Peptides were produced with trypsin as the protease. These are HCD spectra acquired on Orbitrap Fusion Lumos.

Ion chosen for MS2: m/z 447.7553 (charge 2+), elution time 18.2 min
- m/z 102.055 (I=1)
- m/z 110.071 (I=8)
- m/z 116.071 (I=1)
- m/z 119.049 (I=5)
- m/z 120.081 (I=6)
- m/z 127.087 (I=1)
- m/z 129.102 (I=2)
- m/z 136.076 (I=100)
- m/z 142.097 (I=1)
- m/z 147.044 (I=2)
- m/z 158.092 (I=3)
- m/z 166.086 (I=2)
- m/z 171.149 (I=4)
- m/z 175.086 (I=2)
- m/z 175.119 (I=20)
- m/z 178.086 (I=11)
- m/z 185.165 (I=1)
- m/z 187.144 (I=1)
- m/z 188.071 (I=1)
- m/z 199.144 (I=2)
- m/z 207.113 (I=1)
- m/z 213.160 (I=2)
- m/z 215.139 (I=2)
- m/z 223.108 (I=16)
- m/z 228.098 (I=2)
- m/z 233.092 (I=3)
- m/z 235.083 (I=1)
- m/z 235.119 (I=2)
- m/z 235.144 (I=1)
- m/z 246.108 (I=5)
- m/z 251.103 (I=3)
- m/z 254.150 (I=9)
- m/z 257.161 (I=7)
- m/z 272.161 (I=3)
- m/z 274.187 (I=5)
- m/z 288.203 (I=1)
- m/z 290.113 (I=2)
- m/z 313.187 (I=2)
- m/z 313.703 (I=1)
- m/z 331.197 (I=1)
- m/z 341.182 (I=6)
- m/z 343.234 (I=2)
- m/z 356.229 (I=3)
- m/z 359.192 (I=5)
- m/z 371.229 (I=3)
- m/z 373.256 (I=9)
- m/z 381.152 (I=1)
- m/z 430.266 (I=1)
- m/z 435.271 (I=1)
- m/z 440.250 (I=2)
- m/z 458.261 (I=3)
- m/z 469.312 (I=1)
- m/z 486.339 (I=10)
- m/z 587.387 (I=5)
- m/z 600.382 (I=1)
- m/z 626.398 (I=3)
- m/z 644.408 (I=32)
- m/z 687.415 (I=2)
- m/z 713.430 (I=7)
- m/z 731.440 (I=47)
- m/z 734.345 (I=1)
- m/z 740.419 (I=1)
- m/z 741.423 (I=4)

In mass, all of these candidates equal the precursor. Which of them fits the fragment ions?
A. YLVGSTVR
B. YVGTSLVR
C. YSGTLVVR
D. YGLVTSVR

The answer is C.

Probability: 0.99
Annotation: 136.076 (Imm-Y) | 158.092 (y1-NH3) | 171.149 (int VV-CO) | 175.119 (y1) | 185.165 (int LV-CO) | 187.144 (int TL-CO) | 199.144 (int VV) | 213.160 (int LV) | 215.139 (int TL) | 223.108 (a2) | 228.098 (int SGT-H2O) | 233.092 (b2-H2O) | 246.108 (int SGT) | 251.103 (b2) | 254.150 (int GTL-H2O) | 257.161 (y2-NH3) | 272.161 (int GTL) | 274.187 (y2) | 290.113 (b3-H2O) | 313.703 (y6-H2O++) | 356.229 (y3-NH3) | 359.192 (int SGTL) | 371.229 (int GTLV) | 373.256 (y3) | 469.312 (y4-NH3) | 486.339 (y4) | 587.387 (y5) | 626.398 (y6-H2O) | 644.408 (y6) | 713.430 (y7-H2O) | 731.440 (y7)